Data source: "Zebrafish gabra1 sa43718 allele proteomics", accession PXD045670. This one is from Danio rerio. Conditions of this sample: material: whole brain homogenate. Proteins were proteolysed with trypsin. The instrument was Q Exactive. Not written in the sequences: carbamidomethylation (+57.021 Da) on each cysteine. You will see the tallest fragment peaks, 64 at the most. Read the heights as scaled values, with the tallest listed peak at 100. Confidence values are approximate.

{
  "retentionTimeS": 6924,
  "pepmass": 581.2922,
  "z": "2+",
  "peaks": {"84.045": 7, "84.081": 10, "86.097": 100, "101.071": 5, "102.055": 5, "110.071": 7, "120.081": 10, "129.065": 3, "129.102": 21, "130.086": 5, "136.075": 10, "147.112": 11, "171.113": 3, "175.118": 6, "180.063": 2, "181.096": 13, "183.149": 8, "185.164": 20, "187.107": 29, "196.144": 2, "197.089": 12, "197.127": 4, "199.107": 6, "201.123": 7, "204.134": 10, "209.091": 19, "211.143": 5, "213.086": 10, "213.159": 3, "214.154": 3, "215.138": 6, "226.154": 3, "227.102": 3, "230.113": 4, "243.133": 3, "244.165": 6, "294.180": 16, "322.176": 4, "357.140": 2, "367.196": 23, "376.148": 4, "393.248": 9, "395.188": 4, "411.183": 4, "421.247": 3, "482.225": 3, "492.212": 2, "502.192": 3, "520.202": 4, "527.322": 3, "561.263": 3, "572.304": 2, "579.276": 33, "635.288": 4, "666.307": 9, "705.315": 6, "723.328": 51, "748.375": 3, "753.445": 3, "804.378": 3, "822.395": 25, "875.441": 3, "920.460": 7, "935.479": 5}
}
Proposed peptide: EPIVGSPDYGK (confidence 99%)
PTMs: none
Calculated monoisotopic mass: 1160.5714 Da
Precursor error: -1.3 ppm
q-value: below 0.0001
Source protein: Spectrin alpha chain, non-erythrocytic 1 (sptan1, A0A8M9PQF2)
Protein's organism: Danio rerio
Peaks accounted for: [(86.097, "immonium L/I"), (723.328, "y7"), (579.276, "y5"), (187.107, "y2-NH3"), (822.395, "y8"), (367.196, "y3"), (129.102, "y1-H2O"), (185.164, "internal IV-CO"), (209.091, "b2-H2O"), (147.112, "y1"), (204.134, "y2"), (84.081, "immonium K-NH3"), (136.075, "immonium Y"), (213.086, "internal PD"), (666.307, "y6"), (183.149, "internal PI-CO"), (84.045, "immonium E-H2O"), (199.107, "a2"), (705.315, "y7-H2O"), (130.086, "y1-NH3"), (211.143, "internal PI"), (102.055, "a1"), (935.479, "y9"), (322.176, "b3-H2O"), (376.148, "internal PDY"), (421.247, "b4-H2O"), (561.263, "y5-H2O"), (227.102, "b2"), (482.225, "y4"), (213.159, "internal IV"), (357.140, "internal GSPD")]